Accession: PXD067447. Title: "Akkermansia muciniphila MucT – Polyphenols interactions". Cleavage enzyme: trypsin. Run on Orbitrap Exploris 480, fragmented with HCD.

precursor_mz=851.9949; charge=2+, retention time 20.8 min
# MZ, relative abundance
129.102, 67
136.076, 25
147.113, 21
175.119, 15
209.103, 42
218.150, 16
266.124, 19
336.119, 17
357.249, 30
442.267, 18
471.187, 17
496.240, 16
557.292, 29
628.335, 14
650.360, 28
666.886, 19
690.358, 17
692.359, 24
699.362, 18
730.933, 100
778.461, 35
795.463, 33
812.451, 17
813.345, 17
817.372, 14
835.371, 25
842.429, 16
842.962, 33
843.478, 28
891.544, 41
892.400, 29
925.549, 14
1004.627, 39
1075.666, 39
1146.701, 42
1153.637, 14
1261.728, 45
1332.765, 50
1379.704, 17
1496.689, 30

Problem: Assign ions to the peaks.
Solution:
- y13(2+), 730.93
- y12, 1332.77
- y11, 1261.73
- y10, 1146.70
- y7, 891.54
- y8, 1004.63
- y9, 1075.67
- y6, 778.46
- y14(2+), 795.46
- b5, 557.29
- precursor-17(2+), 843.48
- y5, 650.36
- y12(2+), 666.89
- b4, 442.27
- b7, 699.36
- b8, 812.45
- y1, 175.12
- b9, 925.55
- b6, 628.34

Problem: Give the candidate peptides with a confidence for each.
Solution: IEKADAALLKKEFAR
P(correct): 0.99
Could also be: -
Probably co-isolated: AHGATFNNPCPVYDAK (2+), giving y1 147.11, b2 209.10, y2 218.15, b3 266.12, y4 496.24, y6 692.36, y14 1496.69